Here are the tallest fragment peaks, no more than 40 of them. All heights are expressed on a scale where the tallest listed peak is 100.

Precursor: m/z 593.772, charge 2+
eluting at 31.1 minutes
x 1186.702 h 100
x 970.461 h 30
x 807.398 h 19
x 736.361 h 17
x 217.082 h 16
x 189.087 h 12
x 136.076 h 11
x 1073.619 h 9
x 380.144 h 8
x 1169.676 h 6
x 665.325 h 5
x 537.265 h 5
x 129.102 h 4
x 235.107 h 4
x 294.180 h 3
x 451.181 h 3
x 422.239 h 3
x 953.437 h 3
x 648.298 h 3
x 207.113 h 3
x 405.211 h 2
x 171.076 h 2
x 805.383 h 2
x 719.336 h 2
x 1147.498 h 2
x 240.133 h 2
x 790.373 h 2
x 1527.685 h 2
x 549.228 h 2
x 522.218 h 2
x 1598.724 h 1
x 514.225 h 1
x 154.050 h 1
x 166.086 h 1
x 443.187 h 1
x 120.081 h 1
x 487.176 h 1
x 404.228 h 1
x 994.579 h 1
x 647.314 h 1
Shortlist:
1) SEYAAQDQKF | 0.99
Modified residues: none | Calculated monoisotopic mass: 1185.5302 Da | Matched intensity: 53% | Bond coverage: 8 of 9 | Neutral mass: 1185.529 Da | Order taken from the database: S1-E2
Fragment annotation: [(120.081, "immonium F"), (136.076, "immonium Y"), (166.086, "y1"), (189.087, "a2"), (207.113, "int(YA-CO)"), (217.082, "b2"), (235.107, "int(YA)"), (294.180, "y2"), (380.144, "b3"), (404.228, "y3-H2O"), (405.211, "y3-NH3"), (422.239, "y3"), (443.187, "int(AQDQ)"), (451.181, "b4"), (522.218, "b5"), (537.265, "y4"), (647.314, "y5-H2O"), (648.298, "y5-NH3"), (665.325, "y5"), (719.336, "y6-NH3"), (736.361, "y6"), (790.373, "y7-NH3"), (807.398, "y7"), (953.437, "y8-NH3"), (970.461, "y8")]

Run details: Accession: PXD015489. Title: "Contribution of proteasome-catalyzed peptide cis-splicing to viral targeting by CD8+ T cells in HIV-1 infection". Sampled organism(s): Homo sapiens. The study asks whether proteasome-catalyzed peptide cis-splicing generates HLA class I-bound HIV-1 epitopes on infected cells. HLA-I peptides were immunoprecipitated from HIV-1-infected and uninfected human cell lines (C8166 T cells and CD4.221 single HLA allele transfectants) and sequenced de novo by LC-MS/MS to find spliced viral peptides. Sample conditions: strain: C8166; material: T cell line cells; treatment: uninfected; extract: HLA class I-bound peptides (W6/32 immunoprecipitation). No digest: the peptides were measured without adding a protease. Source instrument: Orbitrap Fusion Lumos.